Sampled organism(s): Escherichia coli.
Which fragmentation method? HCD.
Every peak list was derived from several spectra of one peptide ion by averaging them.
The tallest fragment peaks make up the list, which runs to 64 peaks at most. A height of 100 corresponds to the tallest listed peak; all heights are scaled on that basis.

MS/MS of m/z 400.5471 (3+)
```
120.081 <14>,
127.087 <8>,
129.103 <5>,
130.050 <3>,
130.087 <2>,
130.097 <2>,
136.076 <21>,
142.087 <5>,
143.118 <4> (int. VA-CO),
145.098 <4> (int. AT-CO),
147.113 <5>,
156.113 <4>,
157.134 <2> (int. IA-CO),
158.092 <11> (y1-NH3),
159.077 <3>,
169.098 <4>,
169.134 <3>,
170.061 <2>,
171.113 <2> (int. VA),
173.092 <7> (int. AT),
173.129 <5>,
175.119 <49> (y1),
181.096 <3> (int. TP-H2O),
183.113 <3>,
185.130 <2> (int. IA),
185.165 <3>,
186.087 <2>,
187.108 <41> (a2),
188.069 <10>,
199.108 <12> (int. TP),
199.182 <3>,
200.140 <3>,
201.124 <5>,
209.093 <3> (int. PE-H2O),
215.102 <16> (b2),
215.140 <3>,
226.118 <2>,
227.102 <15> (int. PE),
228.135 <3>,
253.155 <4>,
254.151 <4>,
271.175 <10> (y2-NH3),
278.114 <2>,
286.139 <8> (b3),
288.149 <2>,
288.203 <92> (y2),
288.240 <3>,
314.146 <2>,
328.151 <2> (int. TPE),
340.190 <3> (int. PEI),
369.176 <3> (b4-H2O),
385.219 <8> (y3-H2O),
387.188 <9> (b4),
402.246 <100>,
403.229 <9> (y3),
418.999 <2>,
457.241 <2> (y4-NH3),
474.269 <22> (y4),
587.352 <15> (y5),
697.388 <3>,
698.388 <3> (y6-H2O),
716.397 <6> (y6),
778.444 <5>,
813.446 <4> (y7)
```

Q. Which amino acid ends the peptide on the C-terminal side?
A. Arginine (R).

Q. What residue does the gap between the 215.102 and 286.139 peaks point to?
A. The two peaks differ by 71.037; this matches alanine (A), residue mass 71.037.

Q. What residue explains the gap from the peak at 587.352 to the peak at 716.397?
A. The observed gap, 129.045, agrees with the residue mass of glutamate (E), 129.043.

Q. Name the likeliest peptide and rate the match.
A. DVATPEIADIR (99%)